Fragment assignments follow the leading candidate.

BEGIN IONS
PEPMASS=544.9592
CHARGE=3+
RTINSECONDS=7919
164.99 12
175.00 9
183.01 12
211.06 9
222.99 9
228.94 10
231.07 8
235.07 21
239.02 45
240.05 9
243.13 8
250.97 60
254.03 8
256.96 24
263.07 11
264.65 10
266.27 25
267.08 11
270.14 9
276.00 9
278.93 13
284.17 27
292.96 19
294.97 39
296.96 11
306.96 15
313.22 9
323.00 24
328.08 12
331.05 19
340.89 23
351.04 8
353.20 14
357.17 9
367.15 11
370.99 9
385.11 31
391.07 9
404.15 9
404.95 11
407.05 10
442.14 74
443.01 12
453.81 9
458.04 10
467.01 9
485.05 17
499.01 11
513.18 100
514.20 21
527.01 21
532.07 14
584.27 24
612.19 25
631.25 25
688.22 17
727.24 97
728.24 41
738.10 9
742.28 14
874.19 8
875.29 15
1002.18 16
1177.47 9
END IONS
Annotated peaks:
  270.14 b2
  284.17 y2
  367.15 y3-H2O
  385.11 y3
  442.14 b4
  443.01 b4 iso1
  453.81 y7 2+
  513.18 b5
  532.07 y4
  584.27 a6
  612.19 b6
  631.25 y5
  727.24 b7
  728.24 b7 iso1
  742.28 y6-NH3
Candidate: RLGDAVDFQVFTHK
Estimated probability: 0.99
Theoretical neutral mass: 1631.8420 Da
Explained intensity: 41%
Protein: Putative major head protein (ORF122, F1D1E5)
Precursor neutral mass: 1631.856 Da
Order not fixed by the main ion series: R1-L2, G3-D4, F8-Q9, H13-K14

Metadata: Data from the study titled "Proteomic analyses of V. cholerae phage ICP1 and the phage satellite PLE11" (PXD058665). The study covers Vibrio cholerae O1 biovar El Tor str. N16961 and Vibrio phage ICP1_2006_E. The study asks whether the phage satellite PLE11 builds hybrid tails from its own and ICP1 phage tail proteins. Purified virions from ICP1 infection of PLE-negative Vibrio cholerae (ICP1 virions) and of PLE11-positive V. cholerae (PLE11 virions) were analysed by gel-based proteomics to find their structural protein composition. Digestion of the proteins employed trypsin. Precursors were fragmented using HCD; instrument: Orbitrap Fusion Lumos. The fragment scans are low resolution (about ±0.5 m/z).